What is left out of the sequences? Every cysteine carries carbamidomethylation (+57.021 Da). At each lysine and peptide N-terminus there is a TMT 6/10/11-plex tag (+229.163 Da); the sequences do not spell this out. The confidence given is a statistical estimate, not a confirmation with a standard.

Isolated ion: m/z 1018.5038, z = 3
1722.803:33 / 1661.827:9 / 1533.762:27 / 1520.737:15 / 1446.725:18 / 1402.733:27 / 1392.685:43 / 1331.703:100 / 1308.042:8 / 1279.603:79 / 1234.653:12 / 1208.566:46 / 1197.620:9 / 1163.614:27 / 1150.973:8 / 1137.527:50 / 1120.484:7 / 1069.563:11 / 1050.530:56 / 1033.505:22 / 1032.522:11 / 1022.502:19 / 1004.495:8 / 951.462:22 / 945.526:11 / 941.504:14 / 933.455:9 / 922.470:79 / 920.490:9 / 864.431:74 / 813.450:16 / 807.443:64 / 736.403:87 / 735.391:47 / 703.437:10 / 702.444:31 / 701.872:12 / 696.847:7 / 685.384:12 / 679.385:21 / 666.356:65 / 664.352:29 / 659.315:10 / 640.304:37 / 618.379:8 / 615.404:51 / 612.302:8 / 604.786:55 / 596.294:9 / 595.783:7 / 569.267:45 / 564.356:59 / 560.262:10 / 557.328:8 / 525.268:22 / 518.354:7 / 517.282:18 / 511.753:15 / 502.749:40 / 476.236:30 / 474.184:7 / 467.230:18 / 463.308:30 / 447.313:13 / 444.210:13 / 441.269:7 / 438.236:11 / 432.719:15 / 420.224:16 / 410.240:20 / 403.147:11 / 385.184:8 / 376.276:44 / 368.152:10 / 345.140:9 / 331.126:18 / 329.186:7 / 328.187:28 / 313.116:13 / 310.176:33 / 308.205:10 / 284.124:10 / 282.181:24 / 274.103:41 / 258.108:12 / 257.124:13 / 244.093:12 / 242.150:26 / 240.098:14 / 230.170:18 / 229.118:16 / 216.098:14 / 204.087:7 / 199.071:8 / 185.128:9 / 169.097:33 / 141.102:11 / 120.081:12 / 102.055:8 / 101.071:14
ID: GTEFAESADAALQSDPALQDAGDTSK (99%)
Mods: only the fixed ones
Molecular formula: C123[13C]8H207N31[15N]2O50
Precursor error: +0.6 ppm
Matched intensity: 67%
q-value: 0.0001
Protein match: Glycophorin-C (Gypc, Q6XFR6)
Measured neutral mass: 3052.490 Da
Residues the ladder does not order: G1-E3
Fragment matches: {"101.071": "Q immonium", "102.055": "E immonium", "120.081": "F immonium", "141.102": "internal PA-CO", "169.097": "internal PA", "185.128": "internal AL", "216.098": "internal QS", "230.170": "intact tag", "242.150": "internal LQ", "244.093": "internal QD", "258.108": "internal ADA", "274.103": "internal SAD", "282.181": "internal PAL", "284.124": "internal DPA", "313.116": "internal QSD-H2O", "331.126": "internal QSD", "345.140": "internal SADA", "376.276": "y1+", "403.147": "internal ESAD", "410.240": "internal PALQ", "444.210": "internal LQSD", "463.308": "y2+", "517.282": "b3+", "525.268": "internal PALQD", "564.356": "y3+", "664.352": "b4+", "666.356": "y11++", "679.385": "y4+", "735.391": "b5+", "736.403": "y5+", "807.443": "y6+", "864.431": "b6+", "922.470": "y7+", "933.455": "b7-H2O+", "951.462": "b7+", "1004.495": "b8-H2O+", "1022.502": "b8+", "1032.522": "y8-H2O+", "1033.505": "y8-NH3+", "1050.530": "y8+", "1137.527": "b9+", "1163.614": "y9+", "1208.566": "b10+", "1234.653": "y10+", "1279.603": "b11+", "1331.703": "y11+", "1392.685": "b12+", "1446.725": "y12+", "1520.737": "b13+", "1533.762": "y13+", "1661.827": "y14+", "1722.803": "b15+"}

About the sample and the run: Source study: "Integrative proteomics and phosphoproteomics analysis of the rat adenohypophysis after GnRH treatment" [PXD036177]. Biological source: Rattus norvegicus. The sample: material: adenohypophysis; multiplexed conditions: negative control and GnRH (gonadorelin) treated. Proteins were digested with trypsin. Mass spectrometer Q Exactive HF, fragmentation HCD.